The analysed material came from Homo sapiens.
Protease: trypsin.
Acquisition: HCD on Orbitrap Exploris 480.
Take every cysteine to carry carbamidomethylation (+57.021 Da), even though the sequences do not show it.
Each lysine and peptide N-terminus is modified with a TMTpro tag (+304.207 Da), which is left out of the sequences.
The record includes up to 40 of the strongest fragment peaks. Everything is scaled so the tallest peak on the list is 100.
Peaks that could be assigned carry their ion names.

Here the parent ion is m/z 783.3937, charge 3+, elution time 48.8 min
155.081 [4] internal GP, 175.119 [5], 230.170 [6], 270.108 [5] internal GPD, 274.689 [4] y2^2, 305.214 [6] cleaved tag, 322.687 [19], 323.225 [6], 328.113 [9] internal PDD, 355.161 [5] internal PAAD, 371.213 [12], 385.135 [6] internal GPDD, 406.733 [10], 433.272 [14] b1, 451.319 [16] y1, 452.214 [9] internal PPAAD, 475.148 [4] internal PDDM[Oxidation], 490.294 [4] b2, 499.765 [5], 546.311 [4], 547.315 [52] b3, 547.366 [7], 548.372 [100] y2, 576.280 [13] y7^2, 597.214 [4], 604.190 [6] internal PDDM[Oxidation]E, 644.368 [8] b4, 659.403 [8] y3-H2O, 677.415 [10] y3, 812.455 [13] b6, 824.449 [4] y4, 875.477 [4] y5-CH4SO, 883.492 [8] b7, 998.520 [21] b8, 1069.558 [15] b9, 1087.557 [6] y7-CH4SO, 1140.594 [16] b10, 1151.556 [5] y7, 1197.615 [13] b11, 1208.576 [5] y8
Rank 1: QGGPPAADAAGPDDM[Oxidation]EPK
Est. probability: 99%
Chemical formula: C87[13C]14H160N22[15N]4O35S; Explained intensity: 83%; Backbone bonds with an ion: 14 of 17; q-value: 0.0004; Protein's organism: Homo sapiens; Observed mass: 2347.159 Da